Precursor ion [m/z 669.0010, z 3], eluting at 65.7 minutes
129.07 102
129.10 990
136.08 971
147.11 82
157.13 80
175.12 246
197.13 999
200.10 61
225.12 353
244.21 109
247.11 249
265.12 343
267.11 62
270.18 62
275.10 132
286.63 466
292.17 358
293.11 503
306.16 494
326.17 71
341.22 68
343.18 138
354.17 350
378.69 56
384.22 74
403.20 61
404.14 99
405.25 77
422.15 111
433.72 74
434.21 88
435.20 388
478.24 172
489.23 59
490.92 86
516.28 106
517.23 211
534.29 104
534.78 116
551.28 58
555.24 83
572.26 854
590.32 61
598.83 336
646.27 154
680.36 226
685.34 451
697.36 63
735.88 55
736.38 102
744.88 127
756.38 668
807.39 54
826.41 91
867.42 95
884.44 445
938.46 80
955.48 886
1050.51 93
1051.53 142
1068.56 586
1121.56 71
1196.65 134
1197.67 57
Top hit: (pyro)-QIEYEYKLAQALHEMR (almost certain, 99%)
Mass error: +1.8 ppm
Matched intensity: 85%
Protein's organism: Homo sapiens
Stretches of unproven order: Q1-I2
Assigned peaks:
129.07 102 n/a
129.10 990 n/a
136.08 971 immonium Y
147.11 82 n/a
157.13 80 n/a
175.12 246 y1
197.13 999 a2
200.10 61 int AQ
225.12 353 b2
244.21 109 n/a
247.11 249 n/a
265.12 343 int EY-CO
267.11 62 int HE
270.18 62 n/a
275.10 132 int EY-H2O
286.63 466 y4 2+
292.17 358 int YK
293.11 503 int EY
306.16 494 y2
326.17 71 a3
341.22 68 n/a
343.18 138 y5 2+
354.17 350 b3
378.69 56 y6 2+
384.22 74 int LAQA
403.20 61 n/a
404.14 99 int EYE-H2O
405.25 77 int YKL
422.15 111 int EYE
433.72 74 y7-H2O 2+
434.21 88 y7-NH3 2+
435.20 388 y3
478.24 172 y8 2+
489.23 59 a4
490.92 86 n/a
516.28 106 n/a
517.23 211 b4
534.29 104 int EYKL
534.78 116 y9 2+
551.28 58 y13 3+
555.24 83 y4-NH3
572.26 854 y4
590.32 61 y10-NH3 2+
598.83 336 y10 2+
646.27 154 b5
680.36 226 y11 2+
685.34 451 y5
697.36 63 n/a
735.88 55 y12-H2O 2+
736.38 102 n/a
744.88 127 y12 2+
756.38 668 y6
807.39 54 n/a
826.41 91 y13 2+
867.42 95 y7-NH3
884.44 445 y7
938.46 80 y8-NH3
955.48 886 y8
1050.51 93 b8
1051.53 142 y9-NH3
1068.56 586 y9
1121.56 71 n/a
1196.65 134 y10
1197.67 57 n/a

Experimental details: The sample is from Homo sapiens. Experimental condition: clinical group: histologically normal; time: fetal; material: ovary; extract: basic reversed-phase peptide fractionation; method: basic reversed-phase fractionation, LTQ Orbitrap Elite; fraction: 23. enzyme=trypsin. The spectra were recorded with HCD fragmentation.